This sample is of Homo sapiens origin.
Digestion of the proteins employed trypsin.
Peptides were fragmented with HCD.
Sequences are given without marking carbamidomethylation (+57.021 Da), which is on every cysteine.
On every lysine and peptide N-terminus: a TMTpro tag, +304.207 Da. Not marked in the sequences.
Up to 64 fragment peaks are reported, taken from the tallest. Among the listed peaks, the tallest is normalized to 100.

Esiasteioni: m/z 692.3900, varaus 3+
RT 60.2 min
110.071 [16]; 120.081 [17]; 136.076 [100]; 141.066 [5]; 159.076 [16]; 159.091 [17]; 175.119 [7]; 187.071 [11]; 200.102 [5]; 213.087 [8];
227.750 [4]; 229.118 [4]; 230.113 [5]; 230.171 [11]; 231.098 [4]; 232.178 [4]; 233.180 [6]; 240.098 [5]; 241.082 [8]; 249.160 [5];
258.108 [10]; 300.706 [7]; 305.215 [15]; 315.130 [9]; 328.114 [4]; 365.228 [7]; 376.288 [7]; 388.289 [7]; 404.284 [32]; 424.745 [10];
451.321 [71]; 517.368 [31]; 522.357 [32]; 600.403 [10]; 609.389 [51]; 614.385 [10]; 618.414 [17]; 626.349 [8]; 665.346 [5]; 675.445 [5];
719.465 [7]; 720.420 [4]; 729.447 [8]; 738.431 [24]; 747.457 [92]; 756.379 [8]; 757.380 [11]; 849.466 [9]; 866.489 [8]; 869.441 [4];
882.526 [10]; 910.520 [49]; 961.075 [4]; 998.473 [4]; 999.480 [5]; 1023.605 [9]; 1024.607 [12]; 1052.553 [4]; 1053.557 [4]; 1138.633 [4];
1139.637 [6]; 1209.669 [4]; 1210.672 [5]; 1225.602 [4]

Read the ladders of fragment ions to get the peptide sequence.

A neutral mass of 2074.148 Da follows from the precursor at m/z 692.3900 with charge 3+.

y series, read from the C-terminus, beginning at water plus a proton (19.018):
y1 451.321: +432.303 = K(+304.21)
y2 522.357: +71.036 = A
y3 609.389: +87.032 = S
y4 738.431: +129.042 = E
y5 866.489: +128.058 = Q
y(n) 1052.553: +186.064 = possibly W, or A + D, or E + G (order not shown)
Interval from the last y ion to the full peptide (MH+): 1022.60 = an unresolved gap

b ions in order from the N-terminus, measured from a proton (1.007):
b1 404.284: +403.277 = V with the terminal +304.21
b2 517.368: +113.084 = L/I
b3 618.414: +101.046 = T
b4 747.457: +129.043 = E
b5 910.520: +163.063 = Y
b6 1023.605: +113.085 = L/I
b7 1138.633: +115.028 = a mass that would fit D
b8 1209.669: +71.036 = A

Partial sequence: VLTEYL{115.028}AQESAK. Any L could be I.

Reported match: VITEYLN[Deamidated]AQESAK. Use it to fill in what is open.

115.028 Da is N[Deamidated], whose residues add up to 115.027.
Calculated mass 2074.144 Da; observed 2074.148 Da.

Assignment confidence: 0.99
Annotated peaks: [(451.321, "y1"), (522.357, "y2"), (609.389, "y3"), (738.431, "y4"), (866.489, "y5"), (1052.553, "y7"), (404.284, "b1"), (517.368, "b2"), (618.414, "b3"), (747.457, "b4"), (910.520, "b5"), (1023.605, "b6"), (1138.633, "b7"), (1209.669, "b8"), (720.420, "y4-H2O"), (849.466, "y5-NH3"), (424.745, "y5-H2O^2+"), (600.403, "b3-H2O"), (729.447, "b4-H2O"), (376.288, "a1"), (719.465, "a4"), (882.526, "a5"), (141.066, "SA-H2O internal"), (159.076, "SA internal"), (187.071, "N[Deamidated]A internal"), (200.102, "AQ internal"), (213.087, "TE-H2O internal"), (229.118, "LN[Deamidated] internal"), (230.113, "QE-CO internal"), (231.098, "TE internal"), (240.098, "QE-H2O internal"), (258.108, "QE internal"), (315.130, "N[Deamidated]AQ internal"), (136.076, "imm. Y"), (305.215, "whole tag"), (1053.557, "y7 iso1"), (1210.672, "b8 iso1")]